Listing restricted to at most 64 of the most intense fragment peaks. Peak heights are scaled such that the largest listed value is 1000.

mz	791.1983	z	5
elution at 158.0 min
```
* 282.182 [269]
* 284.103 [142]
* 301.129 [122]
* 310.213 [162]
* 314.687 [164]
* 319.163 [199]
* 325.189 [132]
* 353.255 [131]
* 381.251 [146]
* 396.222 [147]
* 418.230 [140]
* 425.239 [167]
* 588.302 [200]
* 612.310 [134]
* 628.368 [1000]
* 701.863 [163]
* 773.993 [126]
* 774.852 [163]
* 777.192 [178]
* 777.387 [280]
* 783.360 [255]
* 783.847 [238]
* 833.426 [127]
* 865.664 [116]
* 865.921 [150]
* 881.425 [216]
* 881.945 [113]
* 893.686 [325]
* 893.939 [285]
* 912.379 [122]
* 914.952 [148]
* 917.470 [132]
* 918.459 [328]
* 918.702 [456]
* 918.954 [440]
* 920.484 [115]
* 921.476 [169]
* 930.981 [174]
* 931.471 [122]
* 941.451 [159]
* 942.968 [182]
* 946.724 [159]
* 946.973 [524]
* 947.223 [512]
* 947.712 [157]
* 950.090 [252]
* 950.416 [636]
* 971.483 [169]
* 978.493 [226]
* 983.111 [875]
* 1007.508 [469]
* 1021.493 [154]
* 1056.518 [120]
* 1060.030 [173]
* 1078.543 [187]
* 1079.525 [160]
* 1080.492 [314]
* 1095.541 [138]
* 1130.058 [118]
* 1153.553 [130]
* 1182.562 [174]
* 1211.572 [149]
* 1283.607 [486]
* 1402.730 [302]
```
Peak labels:
- 319.163: y3
- 418.230: y4
- 628.368: y6
- 314.687: y6++
- 396.222: y7++
- 920.484: y8
- 1007.508: y9
- 1078.543: y10
- 1402.730: y13
- 701.863: y13++
- 978.493: y17++
- 1060.030: y18++
- 1095.541: y19++
- 1153.553: y30+++
- 282.182: b3
- 381.251: b4
- 881.945: b16++
- 588.302: b16+++
- 917.470: b17++
- 1056.518: b19++
- 1130.058: b20++
- 1211.572: b21++
- 353.255: a4
- 310.213: int. PLV
- 325.189: int. PNL
- 425.239: int. PLVD
Assignment: APLVLEQGLRGTHM[Oxidation]ENAYDFYKPNLASEYPLVDGK
Match probability: 99%
Close rivals: none
Modifications: oxidation on M14; Elemental formula: C178H271N45O55S; Monoisotopic mass: 3950.9513 Da; Error: +1.0 ppm; Matched intensity: 36%; Bond coverage: 17 of 34; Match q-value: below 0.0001

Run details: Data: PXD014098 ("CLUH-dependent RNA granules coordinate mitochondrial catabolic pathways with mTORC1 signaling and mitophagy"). The sample material stems from Mus musculus. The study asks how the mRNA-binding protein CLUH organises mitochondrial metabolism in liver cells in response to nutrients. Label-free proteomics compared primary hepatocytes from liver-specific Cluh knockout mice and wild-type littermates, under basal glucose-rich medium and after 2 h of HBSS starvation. Recorded for this sample: material: primary hepatocytes; genotype: liver-specific Cluh knockout. The digest was prepared with trypsin. Instrument and fragmentation method: Q Exactive, HCD.